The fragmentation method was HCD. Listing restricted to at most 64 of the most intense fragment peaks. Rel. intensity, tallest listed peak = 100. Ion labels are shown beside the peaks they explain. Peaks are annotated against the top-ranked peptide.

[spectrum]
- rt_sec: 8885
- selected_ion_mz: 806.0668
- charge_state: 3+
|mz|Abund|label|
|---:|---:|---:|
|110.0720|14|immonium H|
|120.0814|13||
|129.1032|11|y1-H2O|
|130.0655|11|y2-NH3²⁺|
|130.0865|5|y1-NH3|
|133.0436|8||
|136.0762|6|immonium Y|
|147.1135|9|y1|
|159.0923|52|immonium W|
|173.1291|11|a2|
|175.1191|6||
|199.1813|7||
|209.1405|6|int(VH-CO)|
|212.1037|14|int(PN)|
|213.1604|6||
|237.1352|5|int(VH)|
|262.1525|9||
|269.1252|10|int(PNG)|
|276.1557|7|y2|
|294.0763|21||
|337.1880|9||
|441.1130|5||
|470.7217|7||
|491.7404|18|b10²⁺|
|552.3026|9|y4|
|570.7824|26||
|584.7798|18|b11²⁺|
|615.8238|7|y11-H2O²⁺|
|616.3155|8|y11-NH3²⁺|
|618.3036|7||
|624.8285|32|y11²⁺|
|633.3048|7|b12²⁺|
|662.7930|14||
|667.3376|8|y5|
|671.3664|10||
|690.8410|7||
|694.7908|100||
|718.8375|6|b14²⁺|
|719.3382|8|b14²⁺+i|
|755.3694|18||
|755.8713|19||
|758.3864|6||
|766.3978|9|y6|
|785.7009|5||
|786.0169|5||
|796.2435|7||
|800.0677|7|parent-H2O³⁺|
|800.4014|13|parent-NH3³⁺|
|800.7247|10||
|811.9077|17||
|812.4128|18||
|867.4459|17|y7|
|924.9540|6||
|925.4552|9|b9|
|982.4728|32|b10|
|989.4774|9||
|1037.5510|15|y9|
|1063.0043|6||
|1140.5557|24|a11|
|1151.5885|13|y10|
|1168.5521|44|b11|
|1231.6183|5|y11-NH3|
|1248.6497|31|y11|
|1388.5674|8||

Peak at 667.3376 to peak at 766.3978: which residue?
The residue matching the gap of 99.0602 is valine (V), residue mass 99.0684.

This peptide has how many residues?
It contains 22 residues.

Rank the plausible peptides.
TVHRETGSGGWPNGLTVDYLEK
Conf.: 0.99

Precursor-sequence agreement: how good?
Calculation gives m/z 806.0679, hence an error of -1.4 ppm.

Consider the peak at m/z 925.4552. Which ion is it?
Identity of m/z 925.4552: b9 - the first 9 residues (TVHRETGSG), charge 1+.

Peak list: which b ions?
b9, b10, b11, b12 and b14.

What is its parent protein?
Prolow-density lipoprotein receptor-related protein 1 (LRP1, Q07954), residues 1425 to 1446.